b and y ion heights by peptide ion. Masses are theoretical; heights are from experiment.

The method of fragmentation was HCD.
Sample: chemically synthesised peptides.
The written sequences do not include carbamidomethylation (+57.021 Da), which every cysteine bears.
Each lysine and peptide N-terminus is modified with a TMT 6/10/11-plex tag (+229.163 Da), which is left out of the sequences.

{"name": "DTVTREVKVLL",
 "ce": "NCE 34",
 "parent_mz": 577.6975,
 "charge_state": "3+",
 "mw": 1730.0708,
 "peaks": [[132.102, 106, "y1+"], [245.186, 159, "y2+"], [345.197, 733, "b1+"], [401.735, 425, "b5++"], [446.245, 191, "b2+"], [466.256, 234, "b6++"], [543.366, 85, "y7++"], [545.313, 574, "b3+"], [593.890, 53, "y8++"], [643.424, 64, "y9++"], [646.361, 159, "b4+"], [693.948, 999, "y10++"], [701.512, 170, "y4+"], [800.581, 138, "y5+"], [802.462, 64, "b5+"], [929.623, 159, "y6+"]]}

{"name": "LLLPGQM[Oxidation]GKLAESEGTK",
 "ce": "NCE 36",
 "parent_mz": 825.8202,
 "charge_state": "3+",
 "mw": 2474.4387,
 "peaks": [[343.254, 506, "b1+"], [376.276, 136, "y1+"], [456.338, 839, "b2+"], [477.323, 37, "y2+"], [534.345, 210, "y3+"], [569.422, 999, "b3+"], [663.387, 74, "y4+"], [666.475, 12, "b4+"], [706.939, 62, "b9++"], [710.924, 37, "y9++"], [723.497, 25, "b5+"], [739.435, 136, "y10++"], [750.419, 247, "y5+"], [763.481, 49, "b10++"], [798.999, 37, "b11++"], [812.953, 12, "y11++"], [851.555, 49, "b6+"], [863.521, 37, "b12++"], [876.982, 12, "y12++"], [879.462, 173, "y6+"], [905.493, 25, "y13++"], [950.499, 197, "y7+"], [954.019, 419, "y14++"], [971.558, 25, "b14++"], [1010.561, 74, "y15++"], [1050.592, 12, "b16++"], [1063.583, 123, "y8+"], [1067.103, 74, "y16++"], [1477.863, 25, "y10+"], [1752.957, 12, "y12+"]]}

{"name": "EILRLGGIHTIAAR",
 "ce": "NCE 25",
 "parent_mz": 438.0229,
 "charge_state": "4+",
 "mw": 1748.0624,
 "peaks": [[175.119, 70, "y1+"], [246.156, 30, "y2+"], [266.166, 50, "y5++"], [317.193, 440, "y3+"], [334.696, 80, "y6++"], [359.213, 20, "b1+"], [371.245, 40, "b4++"], [406.922, 350, "b9+++"], [419.748, 20, "y8++"], [426.598, 20, "y12+++"], [430.277, 430, "y4+"], [440.605, 310, "b10+++"], [448.259, 30, "y9++"], [464.293, 20, "y13+++"], [472.297, 70, "b2+"], [478.299, 20, "b11+++"], [484.808, 140, "b7++"], [501.978, 30, "b12+++"], [504.801, 30, "y10++"], [525.658, 30, "b13+++"], [531.325, 549, "y5+"], [541.350, 999, "b8++"], [585.381, 10, "b3+"], [609.880, 400, "b9++"], [660.404, 50, "b10++"], [668.384, 10, "y6+"], [1081.693, 10, "b8+"]]}

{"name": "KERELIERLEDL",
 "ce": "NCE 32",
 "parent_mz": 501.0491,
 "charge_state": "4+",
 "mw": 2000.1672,
 "peaks": [[132.102, 959, "y1+"], [247.129, 679, "y2+"], [291.529, 759, "b3+++"], [294.218, 360, "b1++"], [334.543, 719, "b4+++"], [358.739, 400, "b2++"], [372.238, 440, "b5+++"], [409.932, 400, "b6+++"], [452.947, 639, "b7+++"], [504.980, 480, "b8+++"], [557.853, 160, "b5++"], [585.689, 440, "b10+++"], [614.395, 160, "b6++"], [624.031, 999, "b11+++"], [645.357, 240, "y5+"], [678.916, 200, "b7++"], [774.399, 719, "y6+"], [887.483, 360, "y7+"], [1000.567, 320, "y8+"]]}

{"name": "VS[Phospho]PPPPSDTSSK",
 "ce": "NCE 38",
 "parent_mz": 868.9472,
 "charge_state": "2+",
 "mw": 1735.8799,
 "peaks": [[329.239, 589, "b1+"], [376.276, 370, "y1+"], [463.308, 170, "y2+"], [475.753, 60, "y7++"], [496.237, 310, "b2+"], [524.280, 370, "y8++"], [550.340, 130, "y3+"], [572.806, 330, "y9++"], [621.332, 350, "y10++"], [651.387, 779, "y4+"], [766.414, 130, "y5+"], [853.446, 90, "y6+"], [950.499, 360, "y7+"], [1047.552, 999, "y8+"], [1144.605, 899, "y9+"], [1241.657, 659, "y10+"]]}

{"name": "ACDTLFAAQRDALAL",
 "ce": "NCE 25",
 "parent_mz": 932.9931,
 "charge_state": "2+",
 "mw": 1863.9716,
 "peaks": [[301.207, 140, "b1+"], [461.238, 90, "b2+"], [576.265, 879, "b3+"], [658.388, 60, "y6+"], [677.313, 110, "b4+"], [682.353, 170, "b10++"], [739.867, 769, "b11++"], [775.385, 160, "b12++"], [790.397, 140, "b5+"], [831.927, 769, "b13++"], [857.484, 80, "y8+"], [867.446, 999, "b14++"], [928.521, 180, "y9+"], [937.465, 220, "b6+"], [1008.502, 170, "b7+"], [1075.589, 120, "y10+"], [1079.539, 90, "b8+"], [1207.598, 70, "b9+"], [1289.721, 450, "y12+"], [1564.779, 110, "y14+"]]}